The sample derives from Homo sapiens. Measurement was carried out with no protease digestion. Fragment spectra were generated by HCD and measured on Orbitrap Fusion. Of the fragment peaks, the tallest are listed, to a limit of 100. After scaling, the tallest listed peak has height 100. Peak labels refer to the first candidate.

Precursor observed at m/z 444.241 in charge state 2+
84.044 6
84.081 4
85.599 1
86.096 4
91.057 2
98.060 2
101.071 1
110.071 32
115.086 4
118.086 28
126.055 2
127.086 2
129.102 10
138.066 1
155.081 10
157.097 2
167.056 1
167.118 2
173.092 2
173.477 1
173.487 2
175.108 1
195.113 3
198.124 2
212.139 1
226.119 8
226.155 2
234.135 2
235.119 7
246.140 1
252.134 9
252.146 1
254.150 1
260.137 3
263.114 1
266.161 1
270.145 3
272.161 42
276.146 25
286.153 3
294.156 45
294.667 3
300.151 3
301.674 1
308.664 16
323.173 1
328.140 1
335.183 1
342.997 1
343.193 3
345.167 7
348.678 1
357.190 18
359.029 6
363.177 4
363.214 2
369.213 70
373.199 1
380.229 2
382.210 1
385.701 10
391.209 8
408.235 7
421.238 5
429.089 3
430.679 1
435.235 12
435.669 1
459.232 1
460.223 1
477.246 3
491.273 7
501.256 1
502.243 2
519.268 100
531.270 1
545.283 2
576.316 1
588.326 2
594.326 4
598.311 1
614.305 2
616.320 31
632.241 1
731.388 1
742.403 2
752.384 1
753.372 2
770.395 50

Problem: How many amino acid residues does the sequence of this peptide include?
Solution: Residue count: 9.

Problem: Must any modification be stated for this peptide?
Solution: No modifications to list.

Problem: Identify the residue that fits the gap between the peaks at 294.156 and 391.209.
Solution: The difference is 97.053, which corresponds to proline (P), residue mass 97.053.

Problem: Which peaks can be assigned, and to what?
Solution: 118.086: y1, 175.108: y2, 272.161: y3, 369.213: y4, 594.326: y6, 731.388: y7, 157.097: b2, 294.156: b3, 391.209: b4, 519.268: b5, 260.137: b5²⁺, 616.320: b6, 308.664: b6²⁺, 357.190: b7²⁺, 770.395: b8, 385.701: b8²⁺, 254.150: y3-H2O, 276.146: b3-H2O, 373.199: b4-H2O, 501.256: b5-H2O, 502.243: b5-NH3, 598.311: b6-H2O, 300.151: b6-NH3²⁺, 348.678: b7-NH3²⁺, 752.384: b8-H2O, 753.372: b8-NH3, 129.102: a2, 266.161: a3, 363.214: a4, 491.273: a5, 588.326: a6, 742.403: a8, 435.235: parent-H2O²⁺, 127.086: internal PG-CO, 155.081: internal PG, 167.118: internal PP-CO, 195.113: internal PP, 198.124: internal PQ-CO, 226.119: internal PQ, 235.119: internal HP, 252.134: internal PPG, 323.173: internal PQP, 363.177: internal HPQ, 477.246: internal PQPPG, 84.044: imm. Q-NH3, 101.071: imm. Q, 110.071: imm. H

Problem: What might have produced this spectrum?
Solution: GVHPQPPGV
Chance of being right: 0.99

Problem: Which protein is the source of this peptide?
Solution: Splicing factor 3A subunit 2 (SF3A2, Q15428), residues 406 to 414.